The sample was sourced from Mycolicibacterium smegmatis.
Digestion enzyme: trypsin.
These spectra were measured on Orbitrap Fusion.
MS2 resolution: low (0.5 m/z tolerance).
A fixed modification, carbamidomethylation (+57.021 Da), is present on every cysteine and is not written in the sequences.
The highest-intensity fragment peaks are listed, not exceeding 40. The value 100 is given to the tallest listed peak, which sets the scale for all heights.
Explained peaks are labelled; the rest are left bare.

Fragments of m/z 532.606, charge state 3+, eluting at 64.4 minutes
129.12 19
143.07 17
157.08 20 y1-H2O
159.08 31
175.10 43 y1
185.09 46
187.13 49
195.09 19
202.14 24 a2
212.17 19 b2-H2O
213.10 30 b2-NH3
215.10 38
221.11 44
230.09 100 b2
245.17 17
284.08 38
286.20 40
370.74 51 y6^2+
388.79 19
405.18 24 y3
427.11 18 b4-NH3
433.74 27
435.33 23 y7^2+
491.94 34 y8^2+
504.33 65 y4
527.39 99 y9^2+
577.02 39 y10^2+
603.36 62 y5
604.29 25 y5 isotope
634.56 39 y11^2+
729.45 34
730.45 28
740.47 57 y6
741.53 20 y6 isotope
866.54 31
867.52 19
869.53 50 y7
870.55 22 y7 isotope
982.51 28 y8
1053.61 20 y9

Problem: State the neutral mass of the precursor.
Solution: 1594.796 Da, calculated as (m/z − 1.00728) × 3.

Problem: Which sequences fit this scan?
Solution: DNVDVAIEHVVTER
Chance of being right: 99%

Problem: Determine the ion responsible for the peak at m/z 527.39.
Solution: It is y9^2+ at m/z 527.39: the last 9 residues (AIEHVVTER), charge 2+.

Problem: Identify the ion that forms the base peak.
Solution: The signal at m/z 230.09 is annotated b2: the first 2 residues (DN), charge 1+.